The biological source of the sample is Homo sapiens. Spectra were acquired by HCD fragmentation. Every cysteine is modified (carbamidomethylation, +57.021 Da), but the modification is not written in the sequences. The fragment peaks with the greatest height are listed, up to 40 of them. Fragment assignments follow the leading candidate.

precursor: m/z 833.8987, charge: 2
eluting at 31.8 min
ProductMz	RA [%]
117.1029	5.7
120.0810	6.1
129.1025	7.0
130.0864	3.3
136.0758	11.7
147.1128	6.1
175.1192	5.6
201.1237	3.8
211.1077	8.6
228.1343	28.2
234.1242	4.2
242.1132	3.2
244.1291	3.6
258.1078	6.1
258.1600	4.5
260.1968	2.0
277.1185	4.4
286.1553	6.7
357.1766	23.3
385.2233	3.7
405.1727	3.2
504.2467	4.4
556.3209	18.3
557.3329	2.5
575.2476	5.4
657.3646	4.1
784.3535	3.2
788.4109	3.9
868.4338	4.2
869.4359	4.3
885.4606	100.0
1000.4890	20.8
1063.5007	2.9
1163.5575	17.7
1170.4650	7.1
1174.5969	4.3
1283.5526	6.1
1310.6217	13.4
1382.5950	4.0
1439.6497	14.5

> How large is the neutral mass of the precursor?
Subtract 1.00728 from the m/z and multiply the result by 2: 1665.783 Da.

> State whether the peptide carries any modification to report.
No, nothing to report.

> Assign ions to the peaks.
[(120.0810, "imm F"), (136.0758, "imm Y"), (175.1192, "y1"), (211.1077, "b2-NH3"), (228.1343, "b2"), (258.1078, "internal QE"), (277.1185, "internal EF"), (357.1766, "b3"), (504.2467, "b4"), (556.3209, "y5"), (657.3646, "y6"), (788.4109, "y7"), (868.4338, "y8-NH3"), (869.4359, "y8-NH3 isotope"), (885.4606, "y8"), (1000.4890, "y9"), (1163.5575, "y10"), (1310.6217, "y11"), (1439.6497, "y12")]

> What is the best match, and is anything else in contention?
VQEFYDPMTPVNAR (confident)